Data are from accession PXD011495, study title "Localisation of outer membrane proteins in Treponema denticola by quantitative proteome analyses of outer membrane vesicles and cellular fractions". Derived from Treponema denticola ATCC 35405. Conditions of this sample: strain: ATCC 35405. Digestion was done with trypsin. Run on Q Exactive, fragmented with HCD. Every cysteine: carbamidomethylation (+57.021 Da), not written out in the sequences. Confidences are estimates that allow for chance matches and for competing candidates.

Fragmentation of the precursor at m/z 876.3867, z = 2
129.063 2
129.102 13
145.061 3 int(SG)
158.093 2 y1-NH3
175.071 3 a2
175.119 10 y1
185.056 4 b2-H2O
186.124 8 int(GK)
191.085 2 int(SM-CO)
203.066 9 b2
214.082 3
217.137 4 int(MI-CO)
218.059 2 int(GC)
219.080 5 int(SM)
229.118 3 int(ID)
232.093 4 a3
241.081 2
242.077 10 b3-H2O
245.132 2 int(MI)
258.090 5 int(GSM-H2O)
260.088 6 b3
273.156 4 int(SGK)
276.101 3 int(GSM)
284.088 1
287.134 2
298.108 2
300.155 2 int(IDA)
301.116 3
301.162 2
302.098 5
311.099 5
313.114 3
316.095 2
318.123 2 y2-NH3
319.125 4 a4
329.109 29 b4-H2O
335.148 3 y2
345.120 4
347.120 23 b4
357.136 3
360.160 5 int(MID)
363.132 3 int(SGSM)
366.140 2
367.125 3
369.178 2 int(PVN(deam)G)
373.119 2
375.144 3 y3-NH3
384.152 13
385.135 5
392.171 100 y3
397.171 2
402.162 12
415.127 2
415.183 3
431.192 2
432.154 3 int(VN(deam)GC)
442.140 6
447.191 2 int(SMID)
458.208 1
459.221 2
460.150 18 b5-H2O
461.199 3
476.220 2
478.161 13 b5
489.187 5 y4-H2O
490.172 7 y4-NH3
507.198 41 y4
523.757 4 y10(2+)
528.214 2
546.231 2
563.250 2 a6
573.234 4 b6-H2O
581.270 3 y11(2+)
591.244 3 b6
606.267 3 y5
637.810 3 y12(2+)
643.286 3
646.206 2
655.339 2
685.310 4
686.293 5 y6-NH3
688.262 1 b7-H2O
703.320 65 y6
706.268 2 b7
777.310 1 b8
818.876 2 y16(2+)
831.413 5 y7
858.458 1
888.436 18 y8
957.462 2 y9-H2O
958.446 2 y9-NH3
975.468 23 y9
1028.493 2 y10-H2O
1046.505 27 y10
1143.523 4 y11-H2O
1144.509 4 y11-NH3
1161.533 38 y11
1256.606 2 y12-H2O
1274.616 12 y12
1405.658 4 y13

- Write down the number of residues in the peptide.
  Length: 17 residues.

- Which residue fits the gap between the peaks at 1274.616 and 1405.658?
  Peak-to-peak difference 131.042; matches methionine (M), residue mass 131.040.

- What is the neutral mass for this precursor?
  The neutral mass is 1750.759 Da, from (m/z − 1.00728) × 2.

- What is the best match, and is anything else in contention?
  {"DSGSMIDASGKPVN(deam)GCR": "confident"}

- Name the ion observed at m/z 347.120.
  What appears at m/z 347.120 is b4, namely the first 4 residues (DSGS), charge 1+.